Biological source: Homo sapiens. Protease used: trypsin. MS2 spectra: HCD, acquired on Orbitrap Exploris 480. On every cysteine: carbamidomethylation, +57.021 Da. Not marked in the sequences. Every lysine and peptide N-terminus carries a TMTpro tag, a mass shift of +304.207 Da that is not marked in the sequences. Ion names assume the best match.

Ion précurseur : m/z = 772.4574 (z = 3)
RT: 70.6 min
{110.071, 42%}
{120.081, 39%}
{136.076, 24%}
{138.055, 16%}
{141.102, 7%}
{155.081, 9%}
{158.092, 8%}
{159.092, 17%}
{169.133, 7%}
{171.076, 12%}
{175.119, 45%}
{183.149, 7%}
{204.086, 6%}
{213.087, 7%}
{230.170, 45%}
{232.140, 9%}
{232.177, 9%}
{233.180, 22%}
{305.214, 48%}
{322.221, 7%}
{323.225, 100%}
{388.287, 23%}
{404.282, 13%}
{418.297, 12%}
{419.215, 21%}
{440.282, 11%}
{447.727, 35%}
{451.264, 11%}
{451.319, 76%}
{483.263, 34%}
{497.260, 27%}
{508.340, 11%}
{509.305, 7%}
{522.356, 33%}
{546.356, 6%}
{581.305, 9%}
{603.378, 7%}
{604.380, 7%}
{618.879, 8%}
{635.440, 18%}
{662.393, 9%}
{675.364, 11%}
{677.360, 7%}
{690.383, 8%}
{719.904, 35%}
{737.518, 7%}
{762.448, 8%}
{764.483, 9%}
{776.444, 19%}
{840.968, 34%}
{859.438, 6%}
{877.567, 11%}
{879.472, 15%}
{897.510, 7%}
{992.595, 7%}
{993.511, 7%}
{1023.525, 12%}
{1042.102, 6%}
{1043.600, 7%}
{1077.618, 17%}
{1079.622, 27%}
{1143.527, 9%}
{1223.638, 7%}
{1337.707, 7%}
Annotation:
mz,ion
451.32,y1
522.36,y2
635.44,y3
764.48,y4
877.57,y5
992.60,y6
1079.62,y7
1337.71,y9
737.52,b1
618.88,b5++
662.39,b6++
719.90,b7++
776.44,b8++
840.97,b9++
897.51,b10++
305.21,whole tag
Leading candidate: KLQEESDLELAK
Match confidence: 0.99
Chemical formula: C84[13C]21H178N18[15N]6O32
Monoisotopic mass: 2314.3566 Da
Mass error: -2.7 ppm
Backbone bonds with an ion: 9 of 11
Source protein: Eukaryotic translation initiation factor 3 subunit J (EIF3J, O75822)
Residues whose order the peaks leave open: L2-Q3